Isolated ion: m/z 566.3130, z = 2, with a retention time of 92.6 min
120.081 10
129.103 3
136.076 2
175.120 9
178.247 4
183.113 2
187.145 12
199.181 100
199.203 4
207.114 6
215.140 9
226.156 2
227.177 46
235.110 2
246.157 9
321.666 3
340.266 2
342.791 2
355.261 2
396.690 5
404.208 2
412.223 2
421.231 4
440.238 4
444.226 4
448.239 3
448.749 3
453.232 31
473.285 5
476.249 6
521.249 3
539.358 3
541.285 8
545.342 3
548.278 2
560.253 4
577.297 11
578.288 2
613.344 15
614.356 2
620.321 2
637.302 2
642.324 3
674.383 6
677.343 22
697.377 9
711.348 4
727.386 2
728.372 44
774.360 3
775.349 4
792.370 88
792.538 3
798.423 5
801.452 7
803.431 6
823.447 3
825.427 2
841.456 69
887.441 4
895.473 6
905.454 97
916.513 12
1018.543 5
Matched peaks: 175.120 -> y1 | 199.181 -> a2 | 227.177 -> b2 | 246.157 -> y2 | 396.690 -> y7^2 | 421.231 -> y8-64^2 | 453.232 -> y8^2 | 473.285 -> y4 | 613.344 -> y6-64 | 620.321 -> y5 | 642.324 -> b6-17 | 677.343 -> y6 | 728.372 -> y7-64 | 775.349 -> y7-17 | 792.370 -> y7 | 841.456 -> y8-64 | 905.454 -> y8 | 1018.543 -> y9
Hits:
* LILN[+0.9840]GM[+15.9949]NIAR, confident
Mods: deamidation on N4 and oxidation on M6; Formula: C48H86N14O15S; Monoisotopic mass: 1130.6118 Da; Matched intensity: 74%; Bonds covered: 8 of 9; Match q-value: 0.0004; Species: Caenorhabditis elegans; Neutral mass: 1130.611 Da; Residues the ladder does not order: N7-I8

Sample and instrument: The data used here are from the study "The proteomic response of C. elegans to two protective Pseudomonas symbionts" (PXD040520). Organism: Caenorhabditis elegans. The sample: material: whole body; genotype: wild type; treatment: Pseudomonas lurida MYb11; time: 12 h post L4 (young adult); medium: peptone-free medium plates. The enzyme used for digestion was trypsin. The measurements used Orbitrap Fusion Lumos as the mass spectrometer and HCD for fragmentation.